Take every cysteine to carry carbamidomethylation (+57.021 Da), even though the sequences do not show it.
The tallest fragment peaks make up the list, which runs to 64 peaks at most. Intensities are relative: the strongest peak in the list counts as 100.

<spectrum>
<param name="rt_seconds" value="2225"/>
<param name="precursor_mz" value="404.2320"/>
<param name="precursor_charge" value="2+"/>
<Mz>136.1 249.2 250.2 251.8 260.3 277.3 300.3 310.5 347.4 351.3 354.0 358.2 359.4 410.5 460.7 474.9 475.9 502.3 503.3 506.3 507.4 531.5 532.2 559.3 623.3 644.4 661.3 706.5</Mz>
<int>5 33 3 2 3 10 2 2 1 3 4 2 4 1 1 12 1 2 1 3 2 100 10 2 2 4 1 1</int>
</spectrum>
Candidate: YIGDIVK
Reliability: 95%
Chemical formula: C38H62N8O11
Matched intensity: 71%
Bond coverage: 3 of 6
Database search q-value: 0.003
From protein: NADH-quinone oxidoreductase subunit I (nuoI, Q88FH0)
Position in protein: 4-10
Protein's organism: Pseudomonas putida
Annotated peaks:
531.5  y5
249.2  a2
277.3  b2
644.4  y6
359.4  y3
260.3  b2-NH3

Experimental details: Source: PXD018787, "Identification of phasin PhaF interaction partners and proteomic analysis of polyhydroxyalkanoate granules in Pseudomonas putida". Organism: Pseudomonas putida KT2440. Sample details: strain: KT2440; material: PHA granules; medium: M63 nitrogen-limited minimal medium with 15 mM sodium octanoate; time: 24 hours; extract: sucrose gradient granule isolation. Digestion was done with trypsin. Instrument = LTQ Orbitrap Velos; fragmentation = CID. Expect fragment mass errors of up to 0.5 m/z.